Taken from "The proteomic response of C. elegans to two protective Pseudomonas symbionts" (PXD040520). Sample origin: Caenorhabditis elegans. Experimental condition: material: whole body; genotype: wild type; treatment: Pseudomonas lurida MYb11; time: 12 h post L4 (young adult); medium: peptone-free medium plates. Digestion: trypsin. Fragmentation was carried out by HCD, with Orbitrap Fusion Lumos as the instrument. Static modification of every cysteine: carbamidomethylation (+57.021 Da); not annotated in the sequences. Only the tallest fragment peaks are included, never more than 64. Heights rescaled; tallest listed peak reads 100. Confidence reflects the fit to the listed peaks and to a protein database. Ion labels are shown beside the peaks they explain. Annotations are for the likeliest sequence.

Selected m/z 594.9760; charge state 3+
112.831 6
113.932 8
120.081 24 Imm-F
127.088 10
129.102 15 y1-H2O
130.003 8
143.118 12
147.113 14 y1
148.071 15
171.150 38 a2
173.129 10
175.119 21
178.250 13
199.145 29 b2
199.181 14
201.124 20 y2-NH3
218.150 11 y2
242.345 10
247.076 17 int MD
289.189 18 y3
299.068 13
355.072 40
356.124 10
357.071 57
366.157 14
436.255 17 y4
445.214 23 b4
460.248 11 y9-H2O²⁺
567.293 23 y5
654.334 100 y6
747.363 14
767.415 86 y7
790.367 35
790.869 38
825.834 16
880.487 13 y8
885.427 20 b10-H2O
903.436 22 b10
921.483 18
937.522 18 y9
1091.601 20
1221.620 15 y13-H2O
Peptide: VVMDVGSGTGILSMFAAK
P(correct): 99%
Next best: none found
Molecular formula: C78H131N19O24S2 | Monoisotopic mass: 1781.9056 Da | Precursor error: +0.3 ppm | Explained intensity: 57% | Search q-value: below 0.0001 | From protein: Protein arginine N-methyltransferase 1 (prmt-1, Q9U2X0) | Residues: 65-82 | Observed mass: 1781.906 Da | Stretches of unproven order: M3-D4, V5-T9